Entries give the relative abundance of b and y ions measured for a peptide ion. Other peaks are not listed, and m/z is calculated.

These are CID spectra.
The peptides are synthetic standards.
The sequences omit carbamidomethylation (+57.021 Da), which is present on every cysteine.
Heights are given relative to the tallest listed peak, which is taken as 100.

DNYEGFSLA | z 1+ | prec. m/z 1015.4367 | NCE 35
290.17 (I=1) y3 / 393.14 (I=1) b3 / 437.24 (I=1) y4 /
494.26 (I=4) y5 / 522.18 (I=2) b4 / 579.20 (I=4) b5 /
623.30 (I=8) y6 / 726.27 (I=23) b6 / 786.37 (I=8) y7 /
813.30 (I=24) b7 / 900.41 (I=1) y8 / 926.39 (I=100) b8

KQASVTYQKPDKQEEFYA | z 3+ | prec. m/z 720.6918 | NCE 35
208.12 (I=1) b4²⁺ / 253.12 (I=9) y2 / 257.16 (I=2) b2 /
308.18 (I=1) b6²⁺ / 328.20 (I=1) b3 / 389.71 (I=2) b7²⁺ /
400.19 (I=3) y3 / 415.23 (I=2) b4 / 453.74 (I=2) b8²⁺ /
457.72 (I=1) y7²⁺ / 514.30 (I=9) b5 / 515.23 (I=3) y8²⁺ /
517.79 (I=5) b9²⁺ / 529.23 (I=1) y4 / 563.76 (I=5) y9²⁺ /
566.31 (I=2) b10²⁺ / 615.35 (I=16) b6 / 623.82 (I=9) b11²⁺ /
627.80 (I=15) y10²⁺ / 658.27 (I=3) y5 / 687.87 (I=7) b12²⁺ /
751.90 (I=8) b13²⁺ / 773.36 (I=2) y12²⁺ / 778.41 (I=13) b7 /
786.33 (I=2) y6 / 816.42 (I=15) b14²⁺ / 823.89 (I=3) y13²⁺ /
873.42 (I=4) y14²⁺ / 880.94 (I=36) b15²⁺ / 906.47 (I=32) b8 /
914.43 (I=4) y7 / 916.94 (I=9) y15²⁺ / 952.46 (I=21) y16²⁺ /
954.48 (I=100) b16²⁺ / 1016.49 (I=68) y17²⁺ / 1029.45 (I=1) y8 /
1034.56 (I=7) b9 / 1036.01 (I=5) b17²⁺ / 1126.51 (I=26) y9 /
1131.62 (I=1) b10 / 1246.64 (I=2) b11 / 1254.60 (I=3) y10 /
1374.74 (I=1) b12 / 1545.72 (I=1) y12 / 1646.77 (I=1) y13

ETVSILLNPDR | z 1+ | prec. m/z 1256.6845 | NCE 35
387.20 (I=11) y3 / 417.20 (I=1) b4 / 501.24 (I=6) y4 /
530.28 (I=2) b5 / 614.33 (I=7) y5 / 643.37 (I=7) b6 /
727.41 (I=11) y6 / 756.45 (I=5) b7 / 840.49 (I=9) y7 /
870.49 (I=6) b8 / 927.53 (I=10) y8 / 967.55 (I=1) b9 /
1026.59 (I=10) y9 / 1082.57 (I=6) b10 / 1127.64 (I=100) y10

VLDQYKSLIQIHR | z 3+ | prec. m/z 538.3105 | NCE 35
175.12 (I=2) y1 / 213.13 (I=5) y3²⁺ / 213.16 (I=5) b2 /
277.16 (I=1) y4²⁺ / 312.18 (I=4) y2 / 328.19 (I=3) b3 /
333.71 (I=3) y5²⁺ / 374.21 (I=1) b6²⁺ / 390.25 (I=1) y6²⁺ /
417.72 (I=1) b7²⁺ / 425.26 (I=8) y3 / 433.76 (I=2) y7²⁺ /
456.25 (I=3) b4 / 474.26 (I=3) b8²⁺ / 497.81 (I=4) y8²⁺ /
553.32 (I=14) y4 / 579.34 (I=8) y9²⁺ / 594.83 (I=2) b10²⁺ /
619.31 (I=3) b5 / 643.37 (I=8) y10²⁺ / 651.38 (I=1) b11²⁺ /
666.40 (I=5) y5 / 700.89 (I=100) y11²⁺ / 719.91 (I=5) b12²⁺ /
747.40 (I=1) b6 / 757.43 (I=20) y12²⁺ / 779.49 (I=1) y6 /
834.44 (I=1) b7 / 866.52 (I=1) y7 / 947.52 (I=6) b8 /
1060.60 (I=2) b9 / 1157.68 (I=1) y9 / 1188.66 (I=1) b10 /
1301.75 (I=1) b11

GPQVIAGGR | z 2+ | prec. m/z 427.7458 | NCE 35
155.08 (I=5) b2 / 175.12 (I=3) y1 / 180.60 (I=1) y4²⁺ /
232.14 (I=8) y2 / 237.15 (I=2) y5²⁺ / 283.14 (I=15) b3 /
286.68 (I=1) y6²⁺ / 289.16 (I=76) y3 / 350.71 (I=8) y7²⁺ /
360.20 (I=92) y4 / 382.21 (I=53) b4 / 399.24 (I=7) y8²⁺ /
473.28 (I=100) y5 / 495.29 (I=55) b5 / 566.33 (I=59) b6 /
572.35 (I=64) y6 / 623.35 (I=6) b7 / 680.37 (I=2) b8 /
700.41 (I=14) y7 / 797.46 (I=1) y8

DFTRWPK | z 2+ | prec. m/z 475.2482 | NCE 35
147.11 (I=1) y1 / 244.17 (I=11) y2 / 263.10 (I=6) b2 /
293.68 (I=1) y4²⁺ / 344.20 (I=9) y5²⁺ / 353.67 (I=1) b5²⁺ /
364.15 (I=2) b3 / 402.20 (I=4) b6²⁺ / 417.73 (I=100) y6²⁺ /
430.24 (I=7) y3 / 520.25 (I=12) b4 / 586.35 (I=8) y4 /
687.39 (I=28) y5 / 706.33 (I=28) b5 / 803.38 (I=2) b6 /
834.46 (I=1) y6

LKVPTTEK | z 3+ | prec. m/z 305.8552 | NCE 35
121.60 (I=1) b2²⁺ / 147.11 (I=8) y1 / 171.13 (I=1) b3²⁺ /
189.11 (I=8) y3²⁺ / 219.66 (I=2) b4²⁺ / 239.63 (I=1) y4²⁺ /
242.19 (I=13) b2 / 270.18 (I=40) b5²⁺ / 276.16 (I=8) y2 /
288.16 (I=20) y5²⁺ / 320.71 (I=3) b6²⁺ / 337.69 (I=35) y6²⁺ /
341.25 (I=7) b3 / 377.20 (I=81) y3 / 385.23 (I=17) b7²⁺ /
401.74 (I=100) y7²⁺ / 438.31 (I=2) b4 / 478.25 (I=10) y4 /
539.36 (I=3) b5 / 575.30 (I=3) y5 / 640.40 (I=1) b6 /
674.37 (I=1) y6

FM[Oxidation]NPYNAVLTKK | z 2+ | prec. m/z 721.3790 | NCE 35
275.21 (I=5) y2 / 295.11 (I=29) b2 / 330.23 (I=2) y6²⁺ /
376.26 (I=11) y3 / 387.25 (I=2) y7²⁺ / 409.15 (I=15) b3 /
468.78 (I=2) y8²⁺ / 489.34 (I=21) y4 / 506.21 (I=5) b4 /
517.31 (I=8) y9²⁺ / 574.33 (I=54) y10²⁺ / 588.41 (I=10) y5 /
647.84 (I=15) y11²⁺ / 648.33 (I=13) b11²⁺ / 659.45 (I=15) y6 /
669.27 (I=8) b5 / 773.49 (I=13) y7 / 783.31 (I=4) b6 /
854.35 (I=5) b7 / 936.55 (I=19) y8 / 953.42 (I=10) b8 /
1033.60 (I=100) y9 / 1066.50 (I=10) b9 / 1147.65 (I=71) y10 /
1167.55 (I=6) b10 / 1294.68 (I=2) y11 / 1295.65 (I=3) b11

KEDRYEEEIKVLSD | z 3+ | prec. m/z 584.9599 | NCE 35
187.09 (I=1) b3²⁺ / 221.08 (I=14) y2 / 258.14 (I=1) b2 /
265.14 (I=1) b4²⁺ / 281.17 (I=1) y5²⁺ / 334.16 (I=3) y3 /
337.71 (I=2) y6²⁺ / 373.17 (I=3) b3 / 402.23 (I=8) y7²⁺ /
411.19 (I=7) b6²⁺ / 433.23 (I=2) y4 / 475.71 (I=4) b7²⁺ /
529.27 (I=21) b4 / 531.27 (I=7) y9²⁺ / 540.24 (I=25) b8²⁺ /
561.32 (I=11) y5 / 596.78 (I=14) b9²⁺ / 612.80 (I=1) y10²⁺ /
660.83 (I=13) b10²⁺ / 674.41 (I=12) y6 / 692.34 (I=6) b5 /
710.36 (I=28) b11²⁺ / 748.37 (I=30) y12²⁺ / 766.90 (I=37) b12²⁺ /
803.45 (I=18) y7 / 810.42 (I=18) b13²⁺ / 812.89 (I=100) y13²⁺ /
821.38 (I=4) b6 / 932.49 (I=5) y8 / 950.42 (I=2) b7 /
1061.54 (I=1) y9 / 1079.46 (I=2) b8 / 1192.55 (I=7) b9 /
1224.60 (I=1) y10 / 1320.64 (I=1) b10 / 1380.70 (I=1) y11

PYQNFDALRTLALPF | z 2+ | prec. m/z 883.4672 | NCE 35
261.12 (I=1) b2 / 263.14 (I=23) y2 / 376.22 (I=11) y3 /
389.18 (I=6) b3 / 447.26 (I=1) y4 / 503.22 (I=2) b4 /
553.27 (I=3) b9²⁺ / 560.34 (I=1) y5 / 603.80 (I=2) b10²⁺ /
650.29 (I=3) b5 / 660.34 (I=6) b11²⁺ / 661.39 (I=3) y6 /
689.38 (I=1) y12²⁺ / 695.86 (I=61) b12²⁺ / 752.40 (I=78) b13²⁺ /
753.41 (I=8) y13²⁺ / 765.32 (I=9) b6 / 800.93 (I=26) b14²⁺ /
817.49 (I=11) y7 / 834.94 (I=3) y14²⁺ / 836.36 (I=1) b7 /
930.58 (I=4) y8 / 949.44 (I=4) b8 / 1001.61 (I=8) y9 /
1105.54 (I=9) b9 / 1116.64 (I=9) y10 / 1206.59 (I=4) b10 /
1263.71 (I=3) y11 / 1319.67 (I=13) b11 / 1377.75 (I=2) y12 /
1390.71 (I=27) b12 / 1503.80 (I=100) b13 / 1505.81 (I=7) y13